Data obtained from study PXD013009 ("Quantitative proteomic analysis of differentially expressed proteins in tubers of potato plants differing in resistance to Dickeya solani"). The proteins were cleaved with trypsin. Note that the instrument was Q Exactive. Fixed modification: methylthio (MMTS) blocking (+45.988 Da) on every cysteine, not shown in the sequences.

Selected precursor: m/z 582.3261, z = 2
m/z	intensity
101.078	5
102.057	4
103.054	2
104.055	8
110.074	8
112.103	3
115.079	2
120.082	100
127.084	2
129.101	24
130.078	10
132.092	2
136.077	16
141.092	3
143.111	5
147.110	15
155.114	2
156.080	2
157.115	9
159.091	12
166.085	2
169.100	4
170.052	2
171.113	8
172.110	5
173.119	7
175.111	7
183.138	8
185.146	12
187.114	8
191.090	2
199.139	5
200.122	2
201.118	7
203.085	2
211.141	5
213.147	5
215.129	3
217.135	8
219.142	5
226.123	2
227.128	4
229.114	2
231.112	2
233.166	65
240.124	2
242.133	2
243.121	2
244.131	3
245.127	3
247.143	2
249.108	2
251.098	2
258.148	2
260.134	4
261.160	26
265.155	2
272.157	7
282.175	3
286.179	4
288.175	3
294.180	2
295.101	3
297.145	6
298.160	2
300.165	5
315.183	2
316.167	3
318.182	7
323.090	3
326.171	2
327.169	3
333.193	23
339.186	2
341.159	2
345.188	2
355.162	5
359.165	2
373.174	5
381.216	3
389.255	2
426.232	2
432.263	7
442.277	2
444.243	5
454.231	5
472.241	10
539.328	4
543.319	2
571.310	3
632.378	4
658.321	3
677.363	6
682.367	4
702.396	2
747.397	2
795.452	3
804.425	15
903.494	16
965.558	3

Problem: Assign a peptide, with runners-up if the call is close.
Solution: FLVGDSLVWK
Reliability: firm, 99%

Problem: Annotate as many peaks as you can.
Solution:
120.082: Imm-F
129.101: y1-H2O
159.091: Imm-W
233.166: a2
261.160: b2
315.183: y2-H2O
316.167: y2-NH3
333.193: y2
373.174: internal-GDSL
432.263: y3
632.378: y5
747.397: y6
804.425: y7
903.494: y8
Likely interfering peptide: LRWPELIGVPAQYAK, 3+, precursor 581.00. Ions: y3 381.216, y6 677.363, b5 682.367, b6 795.452, b8 965.558